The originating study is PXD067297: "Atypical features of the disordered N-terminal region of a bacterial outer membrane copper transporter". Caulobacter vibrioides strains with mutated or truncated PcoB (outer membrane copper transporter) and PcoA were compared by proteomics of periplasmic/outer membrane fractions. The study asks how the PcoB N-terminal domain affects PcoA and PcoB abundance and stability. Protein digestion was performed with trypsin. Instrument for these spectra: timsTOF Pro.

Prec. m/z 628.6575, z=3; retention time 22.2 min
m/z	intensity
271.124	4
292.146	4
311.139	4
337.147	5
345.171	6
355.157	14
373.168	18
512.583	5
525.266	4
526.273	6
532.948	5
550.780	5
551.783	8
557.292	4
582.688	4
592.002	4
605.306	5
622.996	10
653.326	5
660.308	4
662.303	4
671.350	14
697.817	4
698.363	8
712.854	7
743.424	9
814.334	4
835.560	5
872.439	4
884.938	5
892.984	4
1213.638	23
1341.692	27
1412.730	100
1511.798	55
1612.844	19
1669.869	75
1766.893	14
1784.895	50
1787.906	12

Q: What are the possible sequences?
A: VDGTVAQINQDGQLNRR (firm)

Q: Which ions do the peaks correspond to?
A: 355.16 [b4-H2O], 373.17 [b4], 525.27 [b6-H2O], 550.78 [y9(2+)], 557.29 [y15(3+)], 653.33 [b7-H2O], 671.35 [y11(2+)], 743.42 [y6], 1213.64 [y10], 1341.69 [y11], 1412.73 [y12], 1511.80 [y13], 1612.84 [y14], 1669.87 [y15], 1766.89 [y16-H2O], 1784.90 [y16]